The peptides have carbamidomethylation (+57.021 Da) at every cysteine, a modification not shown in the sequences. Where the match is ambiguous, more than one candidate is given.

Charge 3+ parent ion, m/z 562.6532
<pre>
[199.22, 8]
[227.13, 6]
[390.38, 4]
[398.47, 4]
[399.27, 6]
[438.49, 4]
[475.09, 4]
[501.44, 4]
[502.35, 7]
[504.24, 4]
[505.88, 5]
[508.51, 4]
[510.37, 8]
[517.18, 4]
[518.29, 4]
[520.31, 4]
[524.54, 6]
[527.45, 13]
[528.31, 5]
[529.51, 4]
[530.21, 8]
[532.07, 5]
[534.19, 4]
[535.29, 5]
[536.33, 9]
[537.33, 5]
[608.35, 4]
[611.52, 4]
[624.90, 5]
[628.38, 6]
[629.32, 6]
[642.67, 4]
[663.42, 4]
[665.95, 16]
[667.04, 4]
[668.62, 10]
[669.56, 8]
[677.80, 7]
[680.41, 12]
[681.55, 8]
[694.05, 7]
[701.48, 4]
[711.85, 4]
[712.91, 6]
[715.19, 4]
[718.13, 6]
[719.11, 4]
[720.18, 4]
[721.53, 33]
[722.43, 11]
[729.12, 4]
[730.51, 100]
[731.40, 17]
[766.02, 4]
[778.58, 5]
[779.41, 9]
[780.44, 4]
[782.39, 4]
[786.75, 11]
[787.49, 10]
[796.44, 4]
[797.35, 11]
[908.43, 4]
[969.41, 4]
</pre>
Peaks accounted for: 199.22 = a2, 227.13 = b2, 608.35 = y11^2+, 624.90 = b11^2+, 665.95 = y12^2+, 680.41 = y6, 721.53 = b6, 722.43 = b6 13C, 730.51 = y13^2+, 779.41 = y7, 780.44 = y7 13C, 786.75 = y14^2+, 908.43 = y8
Rank 1: LLEDK[Label:13C(6)15N(2)]NGEVQNLAVK[Label:13C(6)15N(2)]
Chance of being right: 99%
PTMs: a heavy SILAC label on K5 and a heavy SILAC label on K15
Formula: C60[13C]12H124N16[15N]4O25
Bond coverage: 9 of 14
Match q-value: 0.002
Order not shown by the fragments: K5-N6, Q10-N11, L12-K15

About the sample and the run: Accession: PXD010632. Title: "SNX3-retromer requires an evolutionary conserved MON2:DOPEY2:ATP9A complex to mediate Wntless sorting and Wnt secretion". The specimen is from Homo sapiens. Sample details: strain: RPE-1; material: cell lysate; extract: GFP nanotrap immunoprecipitation; silac channels: GFP (light), GFP-SNX3 (medium), GFP-SNX12 (heavy). Proteins were cut into peptides with trypsin. Instrument and fragmentation method: LTQ Orbitrap Velos, CID. Fragment m/z values are accurate only to about 0.5.